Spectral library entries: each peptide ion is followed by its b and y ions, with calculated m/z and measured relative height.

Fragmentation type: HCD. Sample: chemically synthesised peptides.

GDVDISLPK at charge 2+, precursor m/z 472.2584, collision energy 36
147.1128	9	y1
173.0557	10	b2
244.1656	100	y2
272.1241	3	b3
357.2496	7	y3
387.1510	4	b4
444.2816	15	y4
557.3657	15	y5
672.3926	31	y6
771.4611	4	y7

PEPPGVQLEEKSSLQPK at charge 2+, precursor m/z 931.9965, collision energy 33
227.1026	6	b2
244.1656	16	y2
324.1554	2	b3
577.2980	1	b6
659.3723	1	y6
721.8961	1	y13++
770.4225	8	y14++
787.4672	2	y7
818.9489	100	y15++
916.5098	1	y8
1045.5524	2	y9
1158.6365	2	y10
1286.6951	2	y11
1442.7849	1	y13
1539.8376	3	y14

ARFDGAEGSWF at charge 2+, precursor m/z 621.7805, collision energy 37
166.0863	100	y1
228.1455	16	b2
309.6534	3	b6++
352.1656	24	y2
374.1747	5	b7++
375.2139	5	b3
402.6854	2	b8++
446.2014	1	b9++
490.2408	99	b4
547.2623	21	b5
618.2994	48	b6
747.3420	46	b7
804.3635	54	b8
891.3955	89	b9
1077.4749	9	b10

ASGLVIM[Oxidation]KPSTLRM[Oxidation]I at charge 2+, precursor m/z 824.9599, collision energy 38
159.0764	7	b2
216.0979	33	b3
279.1373	2	y2
329.1819	100	b4
417.2311	3	y7++
428.2504	55	b5
435.2384	3	y3
481.2786	5	y8++
541.3344	9	b6
548.3225	3	y4
554.7963	3	y9++
611.3383	3	y10++
649.3702	3	y5
736.4022	7	y6
833.4550	78	y7
961.5499	21	y8
1108.5853	9	y9
1221.6694	7	y10

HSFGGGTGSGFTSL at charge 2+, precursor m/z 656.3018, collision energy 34
110.0706	22	imm H
132.1019	57	y1
219.1339	100	y2
225.0982	23	b2
320.1816	9	y3
322.6430	3	b7++
351.1537	2	b8++
372.1666	8	b3
394.6697	2	b9++
423.1805	2	b10++
429.1881	4	b4
486.2096	5	b5
543.2310	6	b6
547.2385	4	b12++
644.2787	9	b7
701.3002	9	b8
788.3322	13	b9
845.3536	45	b10
992.4221	21	b11
1093.4697	5	b12
1180.5018	1	b13

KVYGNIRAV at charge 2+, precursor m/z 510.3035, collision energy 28
228.1707	18	b2
391.2340	6	b3
416.2454	3	b7++
572.3515	3	y5
629.3729	24	y6
792.4363	100	y7
891.5047	35	y8

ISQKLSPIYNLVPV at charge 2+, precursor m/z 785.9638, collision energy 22
215.1390	100	y2
314.2074	3	y3
570.3610	2	b5
572.8217	22	b10++
629.3637	44	b11++
657.3930	5	b6
678.8979	29	b12++
867.5298	2	b8
1030.5931	2	b9
1144.6361	2	b10
1257.7201	4	b11
1356.7886	42	b12